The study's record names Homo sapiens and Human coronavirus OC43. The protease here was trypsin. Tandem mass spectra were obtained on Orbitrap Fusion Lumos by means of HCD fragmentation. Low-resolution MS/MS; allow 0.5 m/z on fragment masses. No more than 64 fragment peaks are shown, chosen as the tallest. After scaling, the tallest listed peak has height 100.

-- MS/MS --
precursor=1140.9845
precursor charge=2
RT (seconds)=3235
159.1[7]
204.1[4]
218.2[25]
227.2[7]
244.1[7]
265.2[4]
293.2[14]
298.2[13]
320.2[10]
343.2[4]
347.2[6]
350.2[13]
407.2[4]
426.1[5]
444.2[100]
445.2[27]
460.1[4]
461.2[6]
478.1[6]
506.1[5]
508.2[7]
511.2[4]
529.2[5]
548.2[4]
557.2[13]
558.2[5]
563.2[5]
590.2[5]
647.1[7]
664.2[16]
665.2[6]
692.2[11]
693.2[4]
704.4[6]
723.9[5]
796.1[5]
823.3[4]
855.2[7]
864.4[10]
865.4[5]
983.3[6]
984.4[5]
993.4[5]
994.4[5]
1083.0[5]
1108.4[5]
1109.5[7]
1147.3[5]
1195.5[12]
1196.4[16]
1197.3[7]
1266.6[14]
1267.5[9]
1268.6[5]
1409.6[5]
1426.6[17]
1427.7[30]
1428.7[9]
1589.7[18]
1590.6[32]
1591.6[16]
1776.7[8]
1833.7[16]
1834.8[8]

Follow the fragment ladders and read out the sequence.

The neutral mass of the precursor (m/z 1140.9845, 2+) is 2279.954 Da.

The y series goes from the C-terminus, and its starting value is water plus a proton (19.018):
y2 218.2: +199.2 = a gap (could be A + K/Q, in either order)
y3 347.2: +129.0 = E
y4 444.2: +97.0 = P
y5 557.2: +113.0 = L/I
y6 704.4: +147.2 = F
y7 864.4: +160.0 = C(+57.02)
y8 993.4: +129.0 = E
y9 1108.4: +115.0 = D
y10 1195.5: +87.1 = S
y11 1266.6: +71.1 = A
y12 1426.6: +160.0 = C(+57.02)
y13 1589.7: +163.1 = Y
Delta (MH+ - last y): 691.3 = a stretch that the mass alone does not identify

b ladder (N-terminus first), start = proton (1.007):
b ion 320.2: +319.2 = a gap (could be R + Y, in either order)
b ion 506.1: +185.9 = a gap (could be W, or A + D, or E + G, or S + V, in either order)
b ion 692.2: +186.1 = W

These singly charged ions give only part of the sequence: [319.2][185.9]WYC[Carbamidomethyl]ASDEC[Carbamidomethyl]FLPE[199.2]. L = Leu or Ile.

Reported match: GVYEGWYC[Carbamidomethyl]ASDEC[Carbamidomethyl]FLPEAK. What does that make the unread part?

319.2 = GVY (calculated 319.153)
185.9 = EG (calculated 186.064)
199.2 = AK (calculated 199.132)
Peptide mass: 2279.950 Da (calculated).

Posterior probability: 0.99
Fragment ions:
Imm-W 159.1
y2 218.2
b3 320.2
y3 347.2
y4 444.2
y4 13C 445.2
a5 478.1
b5 506.1
y5 557.2
y5 13C 558.2
b6 692.2
b6 13C 693.2
y6 704.4
y7 864.4
y7 13C 865.4
y8 993.4
y9 1108.4
y10 1195.5
y11 1266.6
y11 13C 1267.5
y12-NH3 1409.6
y12 1426.6
y13 1589.7